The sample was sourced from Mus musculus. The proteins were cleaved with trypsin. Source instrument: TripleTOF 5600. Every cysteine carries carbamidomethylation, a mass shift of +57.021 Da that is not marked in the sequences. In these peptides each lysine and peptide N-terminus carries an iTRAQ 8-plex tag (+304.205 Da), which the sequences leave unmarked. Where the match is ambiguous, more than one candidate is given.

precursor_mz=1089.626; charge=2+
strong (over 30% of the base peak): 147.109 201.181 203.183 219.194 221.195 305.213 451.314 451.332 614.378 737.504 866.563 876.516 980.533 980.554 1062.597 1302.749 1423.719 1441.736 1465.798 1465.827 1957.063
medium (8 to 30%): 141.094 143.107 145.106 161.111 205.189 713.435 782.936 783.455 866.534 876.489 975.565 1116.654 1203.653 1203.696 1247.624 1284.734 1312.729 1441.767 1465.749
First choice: KESYSVYVYK, probability 99%
Modified residues: only the fixed ones
Bonds covered: 8 of 9
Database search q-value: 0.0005
Precursor neutral mass: 2177.237 Da
Order not shown by the fragments: S3-Y4
Peak identities: 451.31: y1, 614.38: y2, 876.52: y4, 975.57: y5, 1062.60: y6, 1312.73: y8, 1441.74: y9, 737.50: b1, 866.56: b2, 1116.65: b4, 1203.70: b5, 1302.75: b6, 1465.83: b7, 782.94: b8^2, 1423.72: y9-18, 1284.73: b6-18, 305.21: whole tag